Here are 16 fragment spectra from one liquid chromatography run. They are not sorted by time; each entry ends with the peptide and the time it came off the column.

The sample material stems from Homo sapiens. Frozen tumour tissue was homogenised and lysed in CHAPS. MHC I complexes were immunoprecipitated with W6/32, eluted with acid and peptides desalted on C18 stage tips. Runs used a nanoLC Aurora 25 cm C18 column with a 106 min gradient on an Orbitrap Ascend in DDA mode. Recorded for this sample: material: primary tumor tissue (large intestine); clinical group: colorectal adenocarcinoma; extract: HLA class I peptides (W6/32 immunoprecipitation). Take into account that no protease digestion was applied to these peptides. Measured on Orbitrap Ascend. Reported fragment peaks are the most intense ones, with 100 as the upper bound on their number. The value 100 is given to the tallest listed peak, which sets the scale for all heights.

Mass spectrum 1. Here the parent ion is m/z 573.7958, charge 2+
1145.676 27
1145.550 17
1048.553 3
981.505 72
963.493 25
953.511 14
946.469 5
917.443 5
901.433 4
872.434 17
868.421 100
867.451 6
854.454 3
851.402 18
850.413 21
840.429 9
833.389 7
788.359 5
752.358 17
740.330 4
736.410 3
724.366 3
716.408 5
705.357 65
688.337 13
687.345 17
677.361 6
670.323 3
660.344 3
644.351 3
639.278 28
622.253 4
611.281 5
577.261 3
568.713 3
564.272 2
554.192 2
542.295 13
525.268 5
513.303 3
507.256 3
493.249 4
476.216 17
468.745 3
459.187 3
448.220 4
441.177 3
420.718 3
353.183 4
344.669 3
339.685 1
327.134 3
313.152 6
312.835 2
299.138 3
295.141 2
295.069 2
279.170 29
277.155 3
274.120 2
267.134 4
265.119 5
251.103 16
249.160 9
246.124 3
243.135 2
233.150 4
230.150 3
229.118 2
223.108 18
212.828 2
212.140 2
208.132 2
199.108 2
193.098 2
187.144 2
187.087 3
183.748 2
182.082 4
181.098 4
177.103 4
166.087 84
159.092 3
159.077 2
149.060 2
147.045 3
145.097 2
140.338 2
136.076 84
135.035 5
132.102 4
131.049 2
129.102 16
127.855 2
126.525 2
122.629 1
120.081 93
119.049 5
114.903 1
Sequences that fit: {"KTPTNYYLF": "very high"}
Interpreted peaks:
  120.081 immonium F
  136.076 immonium Y
  166.087 y1
  181.098 internal TP-H2O
  199.108 internal TP
  212.140 b2-H2O
  230.150 b2
  249.160 internal YL-CO
  277.155 internal YL
  279.170 y2
  295.141 internal PTN-H2O
  299.138 internal YY-CO
  313.152 internal PTN
  327.134 internal YY
  344.669 b6-NH3^2
  353.183 b6^2
  441.177 internal NYY
  476.216 internal PTNY
  525.268 b5-NH3
  542.295 b5
  639.278 internal PTNYY
  677.361 a6
  687.345 b6-H2O
  688.337 b6-NH3
  705.357 b6
  752.358 internal PTNYYL
  840.429 a7
  850.413 b7-H2O
  851.402 b7-NH3
  868.421 b7
  917.443 y7
  953.511 a8
  963.493 b8-H2O
  981.505 b8
Elution time: 85.1 minutes

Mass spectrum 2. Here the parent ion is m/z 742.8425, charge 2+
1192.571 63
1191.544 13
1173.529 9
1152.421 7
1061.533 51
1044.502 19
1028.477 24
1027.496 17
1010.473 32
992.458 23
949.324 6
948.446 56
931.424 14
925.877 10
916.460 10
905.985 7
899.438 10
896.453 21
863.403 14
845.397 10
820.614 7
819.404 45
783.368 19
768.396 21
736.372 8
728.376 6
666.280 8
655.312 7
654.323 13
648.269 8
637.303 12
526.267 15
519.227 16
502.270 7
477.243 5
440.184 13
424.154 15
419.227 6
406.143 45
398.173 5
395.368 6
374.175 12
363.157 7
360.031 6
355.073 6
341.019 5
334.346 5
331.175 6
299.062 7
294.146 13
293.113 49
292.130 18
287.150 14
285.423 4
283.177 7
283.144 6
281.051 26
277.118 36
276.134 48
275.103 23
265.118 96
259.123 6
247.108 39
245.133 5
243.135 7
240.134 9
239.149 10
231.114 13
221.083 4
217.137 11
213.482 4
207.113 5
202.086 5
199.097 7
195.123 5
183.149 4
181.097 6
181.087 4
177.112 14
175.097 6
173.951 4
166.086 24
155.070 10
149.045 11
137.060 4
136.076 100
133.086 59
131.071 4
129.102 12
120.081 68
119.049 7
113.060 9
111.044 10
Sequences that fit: {"EYMLEKSFYQF": "very high"}
Interpreted peaks:
  120.081 immonium F
  136.076 immonium Y
  166.086 y1
  217.137 internal ML-CO
  243.135 internal LE
  245.133 internal ML
  265.118 a2
  275.103 b2-H2O
  276.134 y2-H2O
  277.118 y2-NH3
  292.130 internal YQ
  293.113 b2
  294.146 y2
  374.175 internal MLE
  398.173 internal SFY
  406.143 b3-H2O
  424.154 b3
  440.184 y3-NH3
  502.270 internal MLEK
  519.227 b4-H2O
  526.267 internal KSFY
  648.269 b5-H2O
  666.280 b5
  819.404 y6
  863.403 b7-H2O
  931.424 y7-NH3
  948.446 y7
  1010.473 b8-H2O
  1028.477 b8
  1044.502 y8-NH3
  1061.533 y8
  1173.529 b9-H2O
  1191.544 b9
  1192.571 y9
Elution time: 106.6 minutes

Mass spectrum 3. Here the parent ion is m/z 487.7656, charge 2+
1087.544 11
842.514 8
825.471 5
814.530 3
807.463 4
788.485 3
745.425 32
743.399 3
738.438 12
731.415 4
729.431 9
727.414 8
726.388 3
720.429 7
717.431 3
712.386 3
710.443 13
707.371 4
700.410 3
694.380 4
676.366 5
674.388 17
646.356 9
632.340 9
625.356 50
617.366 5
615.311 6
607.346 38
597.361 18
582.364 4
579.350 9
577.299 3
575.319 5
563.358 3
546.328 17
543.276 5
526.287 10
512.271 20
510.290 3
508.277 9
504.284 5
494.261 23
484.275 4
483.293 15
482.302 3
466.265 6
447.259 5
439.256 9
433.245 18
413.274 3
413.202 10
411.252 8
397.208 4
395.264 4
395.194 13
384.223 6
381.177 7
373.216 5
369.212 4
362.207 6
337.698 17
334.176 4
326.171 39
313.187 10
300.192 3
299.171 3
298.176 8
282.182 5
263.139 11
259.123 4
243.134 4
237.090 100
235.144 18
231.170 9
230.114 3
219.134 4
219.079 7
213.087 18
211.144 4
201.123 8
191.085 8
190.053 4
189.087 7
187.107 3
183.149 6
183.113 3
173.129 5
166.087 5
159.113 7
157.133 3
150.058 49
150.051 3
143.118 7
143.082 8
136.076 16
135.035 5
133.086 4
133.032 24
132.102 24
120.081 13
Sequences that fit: {"LPDLSVISM": "very high"}
Interpreted peaks:
  150.058 y1
  183.149 a2
  211.144 b2
  219.079 y2-H2O
  237.090 y2
  282.182 internal LSV-H2O
  298.176 a3
  300.192 internal LSV
  326.171 b3
  413.202 internal PDLS
  413.274 internal LSVI
  439.256 b4
  508.277 b5-H2O
  512.271 internal PDLSV
  526.287 b5
  597.361 a6
  607.346 b6-H2O
  625.356 b6
  710.443 a7
  720.429 b7-H2O
  738.438 b7
  807.463 b8-H2O
  825.471 b8
Probably co-isolated: VYVAIQAVL [z=2] - y1 132.102, y2 231.170, b2 263.139, b3 362.207, b4 433.245, b5 546.328, b6 674.388, b7 745.425
Elution time: 110.3 minutes

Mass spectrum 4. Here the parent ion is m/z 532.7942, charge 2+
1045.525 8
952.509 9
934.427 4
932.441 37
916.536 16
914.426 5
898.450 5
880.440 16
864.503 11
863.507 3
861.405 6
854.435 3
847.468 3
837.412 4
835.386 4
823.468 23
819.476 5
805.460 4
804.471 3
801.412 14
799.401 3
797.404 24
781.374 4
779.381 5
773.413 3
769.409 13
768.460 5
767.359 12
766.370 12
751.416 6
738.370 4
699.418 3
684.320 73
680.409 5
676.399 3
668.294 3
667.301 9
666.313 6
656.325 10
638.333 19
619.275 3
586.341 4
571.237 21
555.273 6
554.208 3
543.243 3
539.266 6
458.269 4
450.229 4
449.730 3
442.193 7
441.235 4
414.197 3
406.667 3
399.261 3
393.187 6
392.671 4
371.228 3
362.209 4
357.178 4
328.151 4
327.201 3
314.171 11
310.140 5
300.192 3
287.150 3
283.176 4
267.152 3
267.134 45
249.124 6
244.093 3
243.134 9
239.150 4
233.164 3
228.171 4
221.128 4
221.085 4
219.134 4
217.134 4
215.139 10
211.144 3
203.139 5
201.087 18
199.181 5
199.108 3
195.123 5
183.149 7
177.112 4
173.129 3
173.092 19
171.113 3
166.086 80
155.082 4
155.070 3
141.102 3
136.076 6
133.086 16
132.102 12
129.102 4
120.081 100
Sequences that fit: {"AELIVKNMF": "very high"}
Interpreted peaks:
  120.081 immonium F
  166.086 y1
  173.092 a2
  201.087 b2
  314.171 b3
  539.266 y4
  638.333 y5
  751.416 y6
  768.460 b7
  847.468 y7-NH3
  864.503 y7
Elution time: 89.7 minutes

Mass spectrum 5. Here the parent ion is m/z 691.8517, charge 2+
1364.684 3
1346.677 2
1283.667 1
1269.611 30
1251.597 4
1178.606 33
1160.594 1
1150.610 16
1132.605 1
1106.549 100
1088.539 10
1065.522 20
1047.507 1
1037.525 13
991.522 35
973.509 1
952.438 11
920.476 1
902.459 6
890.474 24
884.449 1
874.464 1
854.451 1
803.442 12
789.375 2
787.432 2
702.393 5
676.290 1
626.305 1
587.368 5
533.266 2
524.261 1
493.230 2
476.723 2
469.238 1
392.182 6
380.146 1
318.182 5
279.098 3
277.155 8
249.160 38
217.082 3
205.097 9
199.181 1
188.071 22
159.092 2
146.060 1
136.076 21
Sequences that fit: {"IYDTSTDRLLW": "very high"}
Interpreted peaks:
  136.076 immonium Y
  159.092 immonium W
  205.097 y1
  217.082 internal DT
  249.160 a2
  277.155 b2
  279.098 internal YD
  318.182 y2
  380.146 internal YDT
  392.182 b3
  476.723 b8^2
  493.230 b4
  524.261 b9-H2O^2
  533.266 b9^2
  587.368 y4
  626.305 y10-H2O^2
  702.393 y5
  803.442 y6
  890.474 y7
  952.438 b8
  973.509 y8-H2O
  991.522 y8
  1037.525 a9
  1047.507 b9-H2O
  1065.522 b9
  1088.539 y9-H2O
  1106.549 y9
  1150.610 a10
  1160.594 b10-H2O
  1178.606 b10
  1251.597 y10-H2O
  1269.611 y10
Elution time: 96.1 minutes

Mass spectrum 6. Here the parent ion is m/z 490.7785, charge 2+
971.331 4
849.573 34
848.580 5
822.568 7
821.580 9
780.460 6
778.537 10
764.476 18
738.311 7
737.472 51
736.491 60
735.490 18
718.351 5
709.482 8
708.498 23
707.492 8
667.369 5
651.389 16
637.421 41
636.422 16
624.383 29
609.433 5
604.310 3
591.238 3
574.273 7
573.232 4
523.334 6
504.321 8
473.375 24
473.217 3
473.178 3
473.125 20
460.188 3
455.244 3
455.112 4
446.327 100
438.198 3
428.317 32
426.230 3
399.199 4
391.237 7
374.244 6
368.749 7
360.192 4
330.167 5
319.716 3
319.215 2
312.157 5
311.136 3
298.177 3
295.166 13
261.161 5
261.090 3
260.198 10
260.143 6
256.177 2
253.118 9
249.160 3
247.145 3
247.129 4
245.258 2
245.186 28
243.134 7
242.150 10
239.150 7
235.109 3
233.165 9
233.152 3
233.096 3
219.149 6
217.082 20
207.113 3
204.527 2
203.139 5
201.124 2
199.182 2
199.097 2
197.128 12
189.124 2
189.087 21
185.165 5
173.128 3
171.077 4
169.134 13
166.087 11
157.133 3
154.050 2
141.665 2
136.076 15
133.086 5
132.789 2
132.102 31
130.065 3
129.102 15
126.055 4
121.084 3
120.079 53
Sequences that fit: {"SELFLMKL": "very high"}
Interpreted peaks:
  120.079 immonium F
  132.102 y1
  189.087 a2
  217.082 b2
  260.198 y2
  312.157 b3-H2O
  330.167 b3
  391.237 y3
  504.321 y4
  651.389 y5
  764.476 y6
Elution time: 109.7 minutes

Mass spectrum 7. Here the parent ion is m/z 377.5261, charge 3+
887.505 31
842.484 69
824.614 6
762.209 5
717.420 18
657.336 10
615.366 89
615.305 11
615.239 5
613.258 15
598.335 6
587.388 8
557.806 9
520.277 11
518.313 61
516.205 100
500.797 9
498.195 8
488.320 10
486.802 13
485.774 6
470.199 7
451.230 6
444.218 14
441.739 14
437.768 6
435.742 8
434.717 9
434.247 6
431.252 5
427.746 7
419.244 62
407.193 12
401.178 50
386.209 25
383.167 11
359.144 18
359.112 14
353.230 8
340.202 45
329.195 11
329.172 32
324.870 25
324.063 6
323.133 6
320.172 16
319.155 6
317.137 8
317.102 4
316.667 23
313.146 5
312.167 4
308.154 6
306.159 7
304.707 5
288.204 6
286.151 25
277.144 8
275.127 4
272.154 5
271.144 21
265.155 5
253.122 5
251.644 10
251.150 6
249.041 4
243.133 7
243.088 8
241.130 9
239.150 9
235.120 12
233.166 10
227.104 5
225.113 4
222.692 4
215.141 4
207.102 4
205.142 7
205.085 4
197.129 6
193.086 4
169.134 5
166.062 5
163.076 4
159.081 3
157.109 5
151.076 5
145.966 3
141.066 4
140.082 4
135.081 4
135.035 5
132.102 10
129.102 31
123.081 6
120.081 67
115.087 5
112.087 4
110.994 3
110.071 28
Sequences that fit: {"REDDPVRML": "very high"}
Interpreted peaks:
  112.087 immonium R-NH3
  132.102 y1
  286.151 b2
  353.230 internal PVR
  383.167 b3-H2O
  401.178 b3
  419.244 y3
  434.717 b7^2
  498.195 b4-H2O
  516.205 b4
  518.313 y4
  598.335 y5-NH3
  613.258 b5
  615.366 y5
Elution time: 56.2 minutes

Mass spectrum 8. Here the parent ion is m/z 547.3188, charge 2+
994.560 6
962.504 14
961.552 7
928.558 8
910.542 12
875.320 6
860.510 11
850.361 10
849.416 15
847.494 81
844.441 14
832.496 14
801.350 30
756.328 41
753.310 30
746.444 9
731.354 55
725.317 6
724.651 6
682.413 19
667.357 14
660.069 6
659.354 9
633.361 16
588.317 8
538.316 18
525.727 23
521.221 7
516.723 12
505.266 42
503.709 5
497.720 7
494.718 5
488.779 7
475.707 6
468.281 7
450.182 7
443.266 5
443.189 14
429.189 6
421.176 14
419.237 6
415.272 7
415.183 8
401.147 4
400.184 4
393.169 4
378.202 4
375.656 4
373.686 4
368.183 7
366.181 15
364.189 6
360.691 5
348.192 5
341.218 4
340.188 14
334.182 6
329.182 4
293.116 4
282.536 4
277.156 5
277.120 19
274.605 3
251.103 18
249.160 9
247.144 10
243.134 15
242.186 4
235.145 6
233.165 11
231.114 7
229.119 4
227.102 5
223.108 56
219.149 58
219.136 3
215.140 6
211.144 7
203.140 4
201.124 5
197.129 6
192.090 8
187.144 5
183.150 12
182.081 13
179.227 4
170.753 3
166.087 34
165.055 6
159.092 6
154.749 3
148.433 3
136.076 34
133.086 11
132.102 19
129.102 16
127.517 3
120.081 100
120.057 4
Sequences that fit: {"VFTLKPLEF": "very high"}
Interpreted peaks:
  120.081 immonium F
  166.087 y1
  219.149 a2
  247.144 b2
  277.120 y2-H2O
  340.188 internal PLE
  348.192 b3
  443.266 b4-H2O
  468.281 internal KPLE
  488.779 y8-H2O^2
  505.266 y4
  538.316 parent-H2O^2
  633.361 y5
  746.444 y6
  847.494 y7
  910.542 b8-H2O
  928.558 b8
  994.560 y8
Elution time: 110.3 minutes

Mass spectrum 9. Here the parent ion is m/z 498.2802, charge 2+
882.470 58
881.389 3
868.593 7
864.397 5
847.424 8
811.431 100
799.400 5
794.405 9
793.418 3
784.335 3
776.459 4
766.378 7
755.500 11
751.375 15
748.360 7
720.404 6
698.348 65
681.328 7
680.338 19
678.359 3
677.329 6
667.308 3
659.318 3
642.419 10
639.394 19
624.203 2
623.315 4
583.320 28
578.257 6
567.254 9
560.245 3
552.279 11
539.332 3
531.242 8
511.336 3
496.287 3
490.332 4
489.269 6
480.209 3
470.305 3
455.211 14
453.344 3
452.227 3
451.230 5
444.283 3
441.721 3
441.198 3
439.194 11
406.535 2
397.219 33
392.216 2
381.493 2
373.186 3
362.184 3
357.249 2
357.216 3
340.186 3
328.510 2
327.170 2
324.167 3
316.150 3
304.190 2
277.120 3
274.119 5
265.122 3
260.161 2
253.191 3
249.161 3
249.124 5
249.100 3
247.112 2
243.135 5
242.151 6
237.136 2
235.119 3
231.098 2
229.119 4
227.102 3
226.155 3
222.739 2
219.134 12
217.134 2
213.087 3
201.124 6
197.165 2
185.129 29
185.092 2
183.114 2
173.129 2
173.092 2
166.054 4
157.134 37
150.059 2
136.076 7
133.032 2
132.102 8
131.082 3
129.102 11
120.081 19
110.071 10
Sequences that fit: {"IAIDSVHQL": "very high"}
Interpreted peaks:
  110.071 immonium H
  132.102 y1
  157.134 a2
  185.129 b2
  201.124 internal ID-CO
  229.119 internal ID
  237.136 internal VH
  242.151 y2-H2O
  243.135 y2-NH3
  260.161 y2
  316.150 internal IDS
  324.167 internal SVH
  397.219 y3
  439.194 internal DSVH
  452.227 internal SVHQ
  496.287 y4
  583.320 y5
  680.338 y6-H2O
  698.348 y6
  793.418 y7-H2O
  794.405 y7-NH3
  811.431 y7
  847.424 b8-NH3
  882.470 y8
Elution time: 65.2 minutes

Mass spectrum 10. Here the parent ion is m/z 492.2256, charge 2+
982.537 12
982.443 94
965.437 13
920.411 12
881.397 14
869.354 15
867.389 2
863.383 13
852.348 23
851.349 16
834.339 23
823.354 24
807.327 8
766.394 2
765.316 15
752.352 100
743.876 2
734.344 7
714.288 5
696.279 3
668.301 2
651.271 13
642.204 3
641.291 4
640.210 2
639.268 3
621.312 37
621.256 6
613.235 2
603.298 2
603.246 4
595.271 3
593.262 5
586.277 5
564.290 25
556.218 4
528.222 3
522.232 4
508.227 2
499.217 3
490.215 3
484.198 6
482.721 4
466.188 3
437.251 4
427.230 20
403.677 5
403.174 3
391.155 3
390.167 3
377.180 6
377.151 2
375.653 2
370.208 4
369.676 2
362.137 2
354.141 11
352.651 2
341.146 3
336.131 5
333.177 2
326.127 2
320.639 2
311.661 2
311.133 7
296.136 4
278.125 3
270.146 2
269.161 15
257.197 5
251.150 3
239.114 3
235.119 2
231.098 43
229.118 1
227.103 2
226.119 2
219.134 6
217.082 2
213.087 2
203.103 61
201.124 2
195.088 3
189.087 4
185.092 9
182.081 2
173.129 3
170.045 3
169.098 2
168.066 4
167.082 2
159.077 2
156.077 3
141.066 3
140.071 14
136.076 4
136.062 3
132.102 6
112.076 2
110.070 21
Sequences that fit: {"SEHPAENSL": "very high"}
Interpreted peaks:
  110.070 immonium H
  132.102 y1
  189.087 a2
  201.124 y2-H2O
  217.082 b2
  219.134 y2
  333.177 y3
  336.131 b3-H2O
  354.141 b3
  522.232 b5
  651.271 b6
  765.316 b7
  834.339 b8-H2O
  852.348 b8
Probably co-isolated: TEMGHGTHL [z=2] - b2 231.098, y2 269.161, b3 362.137, y3 370.208, y4 427.230, b5 556.218, y5 564.290, y6 621.312, b7 714.288, y7 752.352, b8 851.349, y8 881.397
Elution time: 25.3 minutes

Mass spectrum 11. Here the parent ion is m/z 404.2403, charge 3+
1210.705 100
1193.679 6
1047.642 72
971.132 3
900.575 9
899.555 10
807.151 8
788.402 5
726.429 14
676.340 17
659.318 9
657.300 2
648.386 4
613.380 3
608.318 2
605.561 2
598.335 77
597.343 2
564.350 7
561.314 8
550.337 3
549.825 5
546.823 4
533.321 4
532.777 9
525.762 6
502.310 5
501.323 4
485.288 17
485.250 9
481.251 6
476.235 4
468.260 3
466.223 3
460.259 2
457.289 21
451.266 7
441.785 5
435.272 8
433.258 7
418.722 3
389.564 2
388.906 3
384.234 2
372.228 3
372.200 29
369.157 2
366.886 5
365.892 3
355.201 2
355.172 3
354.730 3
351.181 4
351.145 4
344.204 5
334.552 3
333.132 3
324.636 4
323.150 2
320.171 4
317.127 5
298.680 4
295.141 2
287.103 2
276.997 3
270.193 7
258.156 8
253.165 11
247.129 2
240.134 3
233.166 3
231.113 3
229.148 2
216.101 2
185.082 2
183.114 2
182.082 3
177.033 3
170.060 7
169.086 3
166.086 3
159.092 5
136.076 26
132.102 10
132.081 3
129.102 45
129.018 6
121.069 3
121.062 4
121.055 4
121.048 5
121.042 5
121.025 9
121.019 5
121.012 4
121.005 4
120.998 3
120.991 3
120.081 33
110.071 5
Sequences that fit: {"TRNLKLRFY": "very high"}
Interpreted peaks:
  120.081 immonium F
  121.069 b2-NH3^2
  136.076 immonium Y
  182.082 y1
  258.156 b2
  298.680 b5-NH3^2
  344.204 a3
  354.730 b6-H2O^2
  355.172 b3-NH3
  355.201 y5-NH3^2
  372.200 b3
  384.234 internal RNL
  441.785 b7^2
  457.289 a4
  468.260 b4-NH3
  485.250 y3
  485.288 b4
  546.823 y8-NH3^2
  598.335 y4
  613.380 b5
  726.429 y5
  1210.705 parent
Elution time: 56.5 minutes

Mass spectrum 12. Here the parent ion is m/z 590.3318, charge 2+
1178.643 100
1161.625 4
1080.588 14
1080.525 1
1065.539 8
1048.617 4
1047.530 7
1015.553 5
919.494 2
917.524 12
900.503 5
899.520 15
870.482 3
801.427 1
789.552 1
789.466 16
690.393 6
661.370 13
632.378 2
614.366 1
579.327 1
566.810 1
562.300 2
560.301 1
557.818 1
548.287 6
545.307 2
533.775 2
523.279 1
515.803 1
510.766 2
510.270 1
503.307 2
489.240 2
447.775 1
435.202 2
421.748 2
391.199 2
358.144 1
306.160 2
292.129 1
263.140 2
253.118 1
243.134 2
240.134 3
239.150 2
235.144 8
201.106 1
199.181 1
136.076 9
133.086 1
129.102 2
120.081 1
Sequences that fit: {"VYQKLLERM": "very high"}
Interpreted peaks:
  136.076 immonium Y
  235.144 a2
  263.140 b2
  306.160 y2
  391.199 b3
  435.202 y3
  515.803 b8^2
  548.287 y4
  614.366 b5-H2O
  632.378 b5
  661.370 y5
  789.466 y6
  899.520 y7-H2O
  900.503 y7-NH3
  917.524 y7
  1080.588 y8
Probably co-isolated: RYLEKPMEI [z=2] - y4 489.240, b4 562.300, b5 690.393, b8 1047.530
Elution time: 59.0 minutes

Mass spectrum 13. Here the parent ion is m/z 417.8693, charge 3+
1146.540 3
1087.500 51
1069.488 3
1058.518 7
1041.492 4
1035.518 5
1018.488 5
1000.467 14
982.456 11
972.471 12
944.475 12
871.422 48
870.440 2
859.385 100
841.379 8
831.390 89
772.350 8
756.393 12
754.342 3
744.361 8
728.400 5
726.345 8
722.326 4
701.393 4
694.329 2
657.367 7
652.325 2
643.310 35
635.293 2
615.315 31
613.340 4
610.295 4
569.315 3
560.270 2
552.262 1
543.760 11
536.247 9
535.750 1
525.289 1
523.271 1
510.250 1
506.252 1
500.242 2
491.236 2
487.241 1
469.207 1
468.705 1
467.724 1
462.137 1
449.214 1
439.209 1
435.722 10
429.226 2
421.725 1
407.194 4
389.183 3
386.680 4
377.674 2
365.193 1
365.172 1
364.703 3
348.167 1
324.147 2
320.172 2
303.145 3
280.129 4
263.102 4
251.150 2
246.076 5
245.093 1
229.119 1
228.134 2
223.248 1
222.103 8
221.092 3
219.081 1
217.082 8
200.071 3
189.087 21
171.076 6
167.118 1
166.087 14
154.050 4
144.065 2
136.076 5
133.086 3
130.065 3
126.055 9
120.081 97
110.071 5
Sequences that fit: {"SEYRWHINF": "very high"}
Interpreted peaks:
  110.071 immonium H
  120.081 immonium F
  136.076 immonium Y
  166.087 y1
  189.087 a2
  217.082 b2
  263.102 y2-NH3
  280.129 y2
  365.193 internal HIN
  449.214 internal EYR
  506.252 internal YRW
  536.247 b4
  543.760 b8^2
  635.293 internal EYRW
  643.310 internal YRWH
  694.329 a5
  722.326 b5
  831.390 a6
  841.379 b6-H2O
  859.385 b6
  944.475 a7
  972.471 b7
  1018.488 y7-NH3
  1035.518 y7
  1069.488 b8-NH3
  1146.540 y8-H2O
Elution time: 86.3 minutes

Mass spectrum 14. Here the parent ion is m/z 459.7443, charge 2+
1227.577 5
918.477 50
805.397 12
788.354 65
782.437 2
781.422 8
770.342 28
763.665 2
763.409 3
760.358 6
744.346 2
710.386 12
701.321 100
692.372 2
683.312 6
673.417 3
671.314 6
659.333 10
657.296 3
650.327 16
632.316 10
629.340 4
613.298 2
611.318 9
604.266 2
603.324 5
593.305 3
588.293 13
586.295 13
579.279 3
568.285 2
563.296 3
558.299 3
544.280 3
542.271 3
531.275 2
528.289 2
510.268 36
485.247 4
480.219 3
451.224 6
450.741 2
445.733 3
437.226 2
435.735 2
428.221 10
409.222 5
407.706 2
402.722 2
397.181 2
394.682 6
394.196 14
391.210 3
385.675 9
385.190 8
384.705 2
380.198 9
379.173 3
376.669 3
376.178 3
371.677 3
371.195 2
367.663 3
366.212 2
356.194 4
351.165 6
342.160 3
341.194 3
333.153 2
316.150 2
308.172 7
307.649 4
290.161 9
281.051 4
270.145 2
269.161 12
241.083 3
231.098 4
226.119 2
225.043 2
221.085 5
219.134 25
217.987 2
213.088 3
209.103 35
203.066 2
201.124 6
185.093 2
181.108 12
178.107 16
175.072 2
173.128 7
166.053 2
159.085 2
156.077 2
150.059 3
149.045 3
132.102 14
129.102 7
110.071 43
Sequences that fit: {"HAVTPGSHI": "very high"}
Interpreted peaks:
  110.071 immonium H
  132.102 y1
  181.108 a2
  209.103 b2
  269.161 y2
  290.161 b3-H2O
  308.172 b3
  356.194 y3
  379.173 internal PGSH
  385.190 b8-H2O^2
  391.210 y8^2
  394.196 b8^2
  409.222 b4
  450.741 parent-H2O^2
  451.224 parent-NH3^2
  510.268 y5
  563.296 b6
  593.305 y6-H2O
  611.318 y6
  632.316 b7-H2O
  650.327 b7
  692.372 y7-H2O
  710.386 y7
  763.409 y8-H2O
  781.422 y8
  918.477 parent
Elution time: 22.1 minutes

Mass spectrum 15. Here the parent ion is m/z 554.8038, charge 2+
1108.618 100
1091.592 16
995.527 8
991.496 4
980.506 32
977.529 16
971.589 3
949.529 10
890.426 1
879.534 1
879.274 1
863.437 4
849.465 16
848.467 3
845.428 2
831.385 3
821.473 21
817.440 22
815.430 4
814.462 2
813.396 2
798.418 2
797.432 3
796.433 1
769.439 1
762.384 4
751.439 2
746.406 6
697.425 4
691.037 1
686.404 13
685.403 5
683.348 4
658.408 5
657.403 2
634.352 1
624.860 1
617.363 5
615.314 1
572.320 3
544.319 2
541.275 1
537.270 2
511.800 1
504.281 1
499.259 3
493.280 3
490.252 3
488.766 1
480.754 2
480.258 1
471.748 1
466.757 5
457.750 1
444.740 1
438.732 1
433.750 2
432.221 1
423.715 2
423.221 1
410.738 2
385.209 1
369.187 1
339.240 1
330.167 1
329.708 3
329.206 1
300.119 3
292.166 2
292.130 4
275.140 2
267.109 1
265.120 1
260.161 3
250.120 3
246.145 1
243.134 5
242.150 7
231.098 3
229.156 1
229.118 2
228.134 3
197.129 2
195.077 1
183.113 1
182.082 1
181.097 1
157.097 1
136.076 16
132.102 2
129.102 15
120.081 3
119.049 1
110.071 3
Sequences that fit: {"KYAELRDTI": "very high"}
Interpreted peaks:
  132.102 y1
  136.076 immonium Y
  275.140 b2-NH3
  292.166 b2
  330.167 y3-H2O
  438.732 b7^2
  504.281 y4
  617.363 y5
  746.406 y6
  817.440 y7
  980.506 y8
Probably co-isolated: REKSAIYQL [z=2] - y2 260.161, y3 423.221, b5 572.320, b6 685.403, b7 848.467
Elution time: 50.2 minutes

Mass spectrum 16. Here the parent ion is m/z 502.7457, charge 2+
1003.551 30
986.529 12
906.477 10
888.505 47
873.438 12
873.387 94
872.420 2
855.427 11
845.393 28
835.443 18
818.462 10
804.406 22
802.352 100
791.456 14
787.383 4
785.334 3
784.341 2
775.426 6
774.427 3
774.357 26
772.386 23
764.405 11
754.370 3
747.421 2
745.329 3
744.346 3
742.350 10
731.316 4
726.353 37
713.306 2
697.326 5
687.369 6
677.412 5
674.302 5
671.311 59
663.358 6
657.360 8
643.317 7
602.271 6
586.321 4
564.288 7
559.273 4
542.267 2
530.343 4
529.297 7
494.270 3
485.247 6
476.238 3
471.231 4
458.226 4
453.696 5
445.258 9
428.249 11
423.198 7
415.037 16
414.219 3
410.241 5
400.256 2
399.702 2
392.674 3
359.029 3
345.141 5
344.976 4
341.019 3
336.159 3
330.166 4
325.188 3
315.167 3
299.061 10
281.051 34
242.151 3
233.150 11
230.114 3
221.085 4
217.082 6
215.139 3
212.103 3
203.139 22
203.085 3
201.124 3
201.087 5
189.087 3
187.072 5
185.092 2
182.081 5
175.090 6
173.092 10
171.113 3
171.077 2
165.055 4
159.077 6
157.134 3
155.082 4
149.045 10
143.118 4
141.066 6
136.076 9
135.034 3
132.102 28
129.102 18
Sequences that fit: {"AEQRGEMAL": "very high"}
Interpreted peaks:
  132.102 y1
  173.092 a2
  201.087 b2
  203.139 y2
  330.166 y6-NH3^2
  336.159 b6^2
  392.674 b7-H2O^2
  458.226 y8-H2O^2
  471.231 internal EQRG
  485.247 b4
  542.267 b5
  643.317 a6
  671.311 b6
  774.357 a7
  784.341 b7-H2O
  787.383 y7-NH3
  802.352 b7
  804.406 y7
  845.393 a8
  873.387 b8
Elution time: 41.7 minutes